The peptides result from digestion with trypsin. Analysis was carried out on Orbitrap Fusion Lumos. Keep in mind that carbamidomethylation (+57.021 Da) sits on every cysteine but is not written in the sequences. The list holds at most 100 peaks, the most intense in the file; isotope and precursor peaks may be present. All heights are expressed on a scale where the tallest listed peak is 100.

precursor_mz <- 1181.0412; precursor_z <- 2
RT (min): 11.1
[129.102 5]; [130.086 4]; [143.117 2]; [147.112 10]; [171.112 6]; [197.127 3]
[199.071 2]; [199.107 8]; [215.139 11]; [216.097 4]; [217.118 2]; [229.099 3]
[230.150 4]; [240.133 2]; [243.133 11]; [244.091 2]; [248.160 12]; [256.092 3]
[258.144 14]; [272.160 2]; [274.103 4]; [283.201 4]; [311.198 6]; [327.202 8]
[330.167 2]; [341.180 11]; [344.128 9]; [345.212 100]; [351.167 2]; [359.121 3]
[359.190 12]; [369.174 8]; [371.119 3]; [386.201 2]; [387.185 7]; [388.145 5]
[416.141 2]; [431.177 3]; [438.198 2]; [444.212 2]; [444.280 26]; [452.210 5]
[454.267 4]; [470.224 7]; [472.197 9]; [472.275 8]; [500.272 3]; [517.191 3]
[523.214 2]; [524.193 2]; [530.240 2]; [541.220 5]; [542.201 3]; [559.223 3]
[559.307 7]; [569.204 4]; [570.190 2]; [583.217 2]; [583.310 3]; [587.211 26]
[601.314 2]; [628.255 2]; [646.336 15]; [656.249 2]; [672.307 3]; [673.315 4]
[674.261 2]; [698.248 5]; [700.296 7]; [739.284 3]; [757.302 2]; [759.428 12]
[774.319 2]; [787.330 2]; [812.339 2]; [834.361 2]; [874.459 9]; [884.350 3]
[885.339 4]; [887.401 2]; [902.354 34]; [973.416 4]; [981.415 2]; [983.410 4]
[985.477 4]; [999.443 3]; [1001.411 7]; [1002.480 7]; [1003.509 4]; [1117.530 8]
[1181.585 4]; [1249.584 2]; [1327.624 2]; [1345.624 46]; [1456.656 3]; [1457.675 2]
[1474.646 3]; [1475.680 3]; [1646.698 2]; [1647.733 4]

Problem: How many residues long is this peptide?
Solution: The peptide is 22 residues long.

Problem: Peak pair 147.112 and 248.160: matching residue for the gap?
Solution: Gap: 101.048 | Match: threonine (T) | Residue mass: 101.048

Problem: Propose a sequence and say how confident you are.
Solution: LESGLTNGDEPMDQDLSDVPTK [high, 99%]

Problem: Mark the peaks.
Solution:
- y3, 345.21
- y12, 1345.62
- internal-PMDQD, 587.21
- y4, 444.28
- y6, 646.34
- internal-SGL, 258.14
- y2, 248.16
- y7, 759.43
- a4, 359.19
- b2, 243.13
- a2, 215.14
- y1, 147.11
- internal-PMD, 344.13
- y8, 874.46
- y3-H2O, 327.20
- a5, 472.28
- y10, 1117.53
- internal-PT, 199.11
- b4-H2O, 369.17
- y5, 559.31
- b4, 387.19
- internal-PMDQDL, 700.30
- internal-GL, 171.11
- internal-TNGD, 388.15
- y1-H2O, 129.10
- y2-H2O, 230.15
- y9-NH3, 985.48
- y1-NH3, 130.09
- y12(2+), 673.32
- internal-TN, 216.10
- internal-ESG, 274.10
- internal-VP, 197.13
- internal-DQD, 359.12
- b6-H2O, 583.31
- y13, 1474.65
- b10-NH3, 999.44
- internal-PM, 229.10
- b5, 500.27
- internal-ESG-H2O, 256.09
- y13-H2O, 1456.66
- internal-DLSD, 431.18
- internal-GLT, 272.16
- y12-H2O, 1327.62
- b6, 601.31
- internal-DQ, 244.09
- internal-GL-CO, 143.12
- y15, 1646.70
- internal-GLTN, 386.20
- b9, 887.40
- b3, 330.17
- internal-SGL-H2O, 240.13
- internal-NGDE, 416.14

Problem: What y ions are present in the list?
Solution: y1, y2, y3, y4, y5, y6, y7, y8, y10, y12, y13 and y15.

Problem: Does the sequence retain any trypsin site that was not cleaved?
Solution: No missed sites.